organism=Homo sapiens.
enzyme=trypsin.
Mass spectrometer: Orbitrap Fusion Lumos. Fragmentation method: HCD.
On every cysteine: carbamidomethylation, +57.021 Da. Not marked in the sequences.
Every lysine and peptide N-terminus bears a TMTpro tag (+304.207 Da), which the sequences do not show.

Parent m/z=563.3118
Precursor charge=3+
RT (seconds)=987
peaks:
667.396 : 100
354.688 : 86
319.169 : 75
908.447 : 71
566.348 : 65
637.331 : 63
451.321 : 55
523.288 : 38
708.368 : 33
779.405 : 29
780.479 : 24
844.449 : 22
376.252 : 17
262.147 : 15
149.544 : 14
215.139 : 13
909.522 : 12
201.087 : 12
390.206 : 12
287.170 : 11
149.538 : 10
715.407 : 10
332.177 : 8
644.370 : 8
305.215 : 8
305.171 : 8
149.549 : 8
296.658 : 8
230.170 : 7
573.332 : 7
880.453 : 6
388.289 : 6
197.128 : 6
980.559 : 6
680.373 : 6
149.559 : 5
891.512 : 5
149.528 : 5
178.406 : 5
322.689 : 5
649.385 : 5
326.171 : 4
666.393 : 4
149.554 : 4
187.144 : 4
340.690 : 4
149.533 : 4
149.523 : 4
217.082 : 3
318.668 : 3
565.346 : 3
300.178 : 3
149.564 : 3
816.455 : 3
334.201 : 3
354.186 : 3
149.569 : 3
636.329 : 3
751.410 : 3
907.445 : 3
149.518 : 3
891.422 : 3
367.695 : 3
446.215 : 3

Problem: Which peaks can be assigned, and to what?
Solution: 451.321 = y1 +K, 566.348 = y2 +D, 667.396 = y3 +T, 334.201 = y3 2+, 780.479 = y4 +I, 909.522 = y5 +E, 980.559 = y6 +A, 376.252 = b1 +A, 523.288 = b2 +M[Oxidation], 637.331 = b3 +N, 708.368 = b4 +A, 779.405 = b5 +A, 908.447 = b6 +E, 649.385 = y3-H2O, 891.512 = y5-H2O, 573.332 = b3-CH4SO, 644.370 = b4-CH4SO, 715.407 = b5-CH4SO, 844.449 = b6-CH4SO, 891.422 = b6-NH3, 680.373 = a4, 751.410 = a5, 880.453 = a6, 187.144 = internal IT-CO, 197.128 = internal IT-H2O, 201.087 = internal AE, 215.139 = internal IT, 217.082 = internal TD, 305.215 = whole tag

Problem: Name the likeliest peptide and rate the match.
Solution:
1. AM[Oxidation]NAAEITDK (prob. 99%)

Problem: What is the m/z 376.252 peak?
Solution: Ion: b1. m/z: 376.252. Corresponds to the first residue (A), charge 1+.

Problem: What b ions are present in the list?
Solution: b1, b2, b3, b4, b5 and b6.

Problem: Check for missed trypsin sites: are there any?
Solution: Zero.